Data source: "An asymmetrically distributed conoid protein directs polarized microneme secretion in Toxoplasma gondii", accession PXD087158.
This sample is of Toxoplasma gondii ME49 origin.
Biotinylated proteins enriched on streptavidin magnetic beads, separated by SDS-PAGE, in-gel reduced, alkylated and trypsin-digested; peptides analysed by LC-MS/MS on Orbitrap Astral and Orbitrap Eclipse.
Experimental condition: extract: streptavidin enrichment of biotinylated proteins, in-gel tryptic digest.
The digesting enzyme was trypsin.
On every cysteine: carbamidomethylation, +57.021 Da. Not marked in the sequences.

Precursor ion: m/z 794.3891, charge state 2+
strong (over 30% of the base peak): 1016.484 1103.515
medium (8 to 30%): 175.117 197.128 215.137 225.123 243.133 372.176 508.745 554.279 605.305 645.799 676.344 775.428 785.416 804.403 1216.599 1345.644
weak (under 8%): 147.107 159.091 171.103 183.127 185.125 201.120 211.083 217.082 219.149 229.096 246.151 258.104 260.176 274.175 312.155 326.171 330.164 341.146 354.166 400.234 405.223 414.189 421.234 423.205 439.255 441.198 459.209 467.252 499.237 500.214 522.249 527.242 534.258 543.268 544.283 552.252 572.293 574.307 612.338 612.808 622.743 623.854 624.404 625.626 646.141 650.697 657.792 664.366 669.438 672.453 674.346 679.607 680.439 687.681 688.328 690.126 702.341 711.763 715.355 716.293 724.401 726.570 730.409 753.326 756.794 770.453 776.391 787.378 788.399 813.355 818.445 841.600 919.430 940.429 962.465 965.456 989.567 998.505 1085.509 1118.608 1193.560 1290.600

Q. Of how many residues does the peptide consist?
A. 14 residues.

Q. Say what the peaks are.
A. 175.117 y1, 605.305 y5, 676.344 y6, 804.403 y7, 919.430 y8, 1016.484 y9, 508.745 y9^2, 1103.515 y10, 1216.599 y11, 1345.644 y12, 243.133 b2, 372.176 b3, 572.293 b5, 787.378 y7-17, 1085.509 y10-18, 225.123 b2-18, 354.166 b3-18, 467.252 b4-18, 554.279 b5-18, 965.456 b9-18, 215.137 a2, 312.155 internal-ELS-18, 330.164 internal-ELS, 341.146 internal-PDQ

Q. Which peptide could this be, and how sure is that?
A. ELELSPDQAAEMVR
P(correct): 0.99

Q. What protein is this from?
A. MA3 domain-containing protein (TGME49_286750, A0A125YUI4), residues 422 to 435.

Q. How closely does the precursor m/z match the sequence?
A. Error in ppm: +1.7 (calculated m/z 794.3878).

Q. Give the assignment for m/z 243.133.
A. The peak at m/z 243.133 comes from b2, that is, the first 2 residues (EL), charge 1+.

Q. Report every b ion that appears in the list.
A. b2, b3 and b5.